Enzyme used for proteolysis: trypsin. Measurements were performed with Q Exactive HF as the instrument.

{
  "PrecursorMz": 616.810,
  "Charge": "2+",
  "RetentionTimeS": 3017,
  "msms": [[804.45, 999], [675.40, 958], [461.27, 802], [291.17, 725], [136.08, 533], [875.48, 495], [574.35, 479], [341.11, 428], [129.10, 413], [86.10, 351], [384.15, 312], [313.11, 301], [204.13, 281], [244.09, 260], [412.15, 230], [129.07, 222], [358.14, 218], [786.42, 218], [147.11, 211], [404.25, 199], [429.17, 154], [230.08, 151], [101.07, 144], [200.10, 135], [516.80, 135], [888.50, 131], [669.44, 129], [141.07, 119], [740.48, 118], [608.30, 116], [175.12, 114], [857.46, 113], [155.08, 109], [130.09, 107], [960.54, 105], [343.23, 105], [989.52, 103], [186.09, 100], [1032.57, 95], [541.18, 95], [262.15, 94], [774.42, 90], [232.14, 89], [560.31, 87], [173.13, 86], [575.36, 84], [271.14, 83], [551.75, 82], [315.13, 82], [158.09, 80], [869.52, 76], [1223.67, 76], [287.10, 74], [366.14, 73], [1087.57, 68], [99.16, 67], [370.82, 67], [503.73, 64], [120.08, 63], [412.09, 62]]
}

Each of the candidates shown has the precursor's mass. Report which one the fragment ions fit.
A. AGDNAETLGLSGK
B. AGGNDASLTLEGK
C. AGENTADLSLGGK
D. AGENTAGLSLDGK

A, sequence AGDNAETLGLSGK. In terms of matched b and y ions, the counts are 14 for A, 4 for B, 5 for C and 3 for D.

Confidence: 0.99
Explained peaks: L/I immonium at 86.10; a(2) at 101.07; b(2) at 129.07; y(1)-H2O at 129.10; y(1)-NH3 at 130.09; y(1) at 147.11; int(NA-CO) at 158.09; int(NA) at 186.09; y(2) at 204.13; int(DN) at 230.08; b(3) at 244.09; int(GDN) at 287.10; y(3) at 291.17; int(NAE) at 315.13; b(4)-NH3 at 341.11; b(4) at 358.14; y(4) at 404.25; b(5)-NH3 at 412.15; b(5) at 429.17; y(5) at 461.27; b(6)-NH3 at 541.18; y(6) at 574.35; precursor-NH3++ at 608.30; y(7) at 675.40; y(8) at 804.45; y(9) at 875.48; y(10) at 989.52
Likely interfering peptide: LSYEAGRIPVK, charge 2, m/z 616.85; its peaks: y(3) at 343.23; y(6) at 669.44; y(7) at 740.48; y(8) at 869.52